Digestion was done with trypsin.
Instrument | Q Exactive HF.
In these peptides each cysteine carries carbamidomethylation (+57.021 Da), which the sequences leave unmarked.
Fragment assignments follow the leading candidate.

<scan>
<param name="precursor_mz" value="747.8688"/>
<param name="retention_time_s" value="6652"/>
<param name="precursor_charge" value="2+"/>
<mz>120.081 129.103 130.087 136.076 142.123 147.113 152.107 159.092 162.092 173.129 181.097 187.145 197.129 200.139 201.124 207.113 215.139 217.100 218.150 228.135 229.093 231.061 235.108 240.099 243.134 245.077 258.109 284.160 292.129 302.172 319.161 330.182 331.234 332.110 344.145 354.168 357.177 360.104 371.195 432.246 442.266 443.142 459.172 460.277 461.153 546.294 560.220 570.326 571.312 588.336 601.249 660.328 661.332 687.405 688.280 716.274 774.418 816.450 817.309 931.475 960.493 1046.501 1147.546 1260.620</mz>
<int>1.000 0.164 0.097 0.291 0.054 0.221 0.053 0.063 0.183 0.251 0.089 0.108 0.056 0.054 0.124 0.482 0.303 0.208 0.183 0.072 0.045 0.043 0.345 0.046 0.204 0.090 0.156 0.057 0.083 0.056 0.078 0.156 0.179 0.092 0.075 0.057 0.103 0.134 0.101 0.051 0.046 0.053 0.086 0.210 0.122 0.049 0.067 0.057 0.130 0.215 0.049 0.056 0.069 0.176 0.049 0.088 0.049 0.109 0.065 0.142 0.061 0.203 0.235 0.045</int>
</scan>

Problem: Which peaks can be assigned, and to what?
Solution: 147.113 is y1 +K, 218.150 is y2 +A, 331.234 is y3 +L, 460.277 is y4 +E, 588.336 is y5 +Q, 687.405 is y6 +V, 816.450 is y7 +E, 931.475 is y8 +D, 1046.501 is y9 +D, 1147.546 is y10 +T, 235.108 is b2 +FS, 129.103 is y1-H2O, 130.087 is y1-NH3, 200.139 is y2-H2O, 201.124 is y2-NH3, 442.266 is y4-H2O, 570.326 is y5-H2O, 571.312 is y5-NH3, 217.100 is b2-H2O, 330.182 is b3-H2O, 207.113 is a2, 187.145 is internal LT-CO, 197.129 is internal LT-H2O, 215.139 is internal LT, 228.135 is internal VQ, 231.061 is internal DD, 240.099 is internal QE-H2O, 243.134 is internal EL, 245.077 is internal DE, 258.109 is internal QE, 284.160 is internal SLT-H2O, 302.172 is internal SLT, 332.110 is internal TDD, 344.145 is internal DEV, 357.177 is internal EVQ, 360.104 is internal DDE, 371.195 is internal QEL, 459.172 is internal DDEV, 461.153 is internal TDDE, 120.081 is imm. F

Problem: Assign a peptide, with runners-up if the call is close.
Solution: FSLTDDEVQELAK 99%